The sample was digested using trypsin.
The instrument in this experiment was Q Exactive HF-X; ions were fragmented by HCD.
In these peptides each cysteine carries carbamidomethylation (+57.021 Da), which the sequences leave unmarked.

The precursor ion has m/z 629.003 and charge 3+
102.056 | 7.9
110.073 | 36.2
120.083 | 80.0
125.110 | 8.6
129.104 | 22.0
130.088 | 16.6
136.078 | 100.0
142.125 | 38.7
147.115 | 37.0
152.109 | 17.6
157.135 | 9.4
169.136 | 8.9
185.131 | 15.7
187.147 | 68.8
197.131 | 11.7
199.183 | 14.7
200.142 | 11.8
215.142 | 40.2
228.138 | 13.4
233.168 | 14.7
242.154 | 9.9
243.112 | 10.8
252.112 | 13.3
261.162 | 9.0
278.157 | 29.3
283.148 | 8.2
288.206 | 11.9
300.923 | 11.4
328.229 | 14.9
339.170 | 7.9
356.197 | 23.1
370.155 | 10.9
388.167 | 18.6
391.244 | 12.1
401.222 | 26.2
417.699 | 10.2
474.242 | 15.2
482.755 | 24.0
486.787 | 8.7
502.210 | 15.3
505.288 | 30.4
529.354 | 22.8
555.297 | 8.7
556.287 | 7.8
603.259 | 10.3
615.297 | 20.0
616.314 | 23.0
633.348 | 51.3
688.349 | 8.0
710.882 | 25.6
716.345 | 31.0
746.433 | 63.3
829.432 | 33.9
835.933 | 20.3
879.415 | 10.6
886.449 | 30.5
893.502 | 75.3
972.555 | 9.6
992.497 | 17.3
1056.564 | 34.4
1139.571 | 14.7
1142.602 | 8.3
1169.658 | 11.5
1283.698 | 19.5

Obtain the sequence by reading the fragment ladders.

Precursor: m/z 629.003; charge: 3+; neutral mass: 1883.987 Da.

y ladder, starting at 19.018 for water plus a proton, read from the C-terminus:
y1 147.115: +128.097 = K
y2 278.157: +131.042 = M
y3 391.244: +113.087 = L/I
y4 505.288: +114.044 = N
y5 633.348: +128.060 = Q
y6 746.433: +113.085 = L/I
y7 893.502: +147.069 = F
y8 1056.564: +163.062 = Y
y9 1169.658: +113.094 = L/I
y10 1283.698: +114.040 = N
Last y ion to MH+: 601.30 = a gap, not read here

b series from the N-terminal end, starting value H+ (1.007):
b2 215.142: +214.135 = a mass that would fit L/I + T
b? 716.345: +501.203 = a gap, not read here
b? 829.432: +113.087 = L/I
b? 992.497: +163.065 = Y
b? 1139.571: +147.074 = F

The complement of y 1283.698 lies 387.16 from b 215.142: a gap, not read here

That gives <gap 214.135><gap 387.16>NLYFLQNLMK; these steps do not settle the rest. Leu and Ile weigh the same, so both are written L.

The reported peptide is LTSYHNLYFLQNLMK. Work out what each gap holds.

LT accounts for the 214.135 gap (calc. 214.132).
SYH accounts for the 387.16 gap (calc. 387.154).
Total: 1883.960 Da calculated, 1883.987 Da from the precursor.

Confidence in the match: 0.99
Peak annotations: y1 147.115 | y2 278.157 | y3 391.244 | y4 505.288 | y5 633.348 | y6 746.433 | y7 893.502 | y8 1056.564 | y9 1169.658 | y10 1283.698 | y11^2 710.882 | y13^2 835.933 | y14^2 886.449 | b2 215.142 | b6 716.345 | b7 829.432 | b8 992.497 | b9 1139.571 | y1-H2O 129.104 | y1-NH3 130.088 | b2-H2O 197.131 | a2 187.147 | a6 688.349 | int NL-CO 200.142 | int NL 228.138 | int FL-CO 233.168 | int LQ 242.154 | int QN 243.112 | int HN 252.112 | int FL 261.162 | int LQN 356.197 | int SYH-H2O 370.155 | int SYH 388.167 | int SYHN 502.210 | imm. H 110.073 | imm. F 120.083 | imm. Y 136.078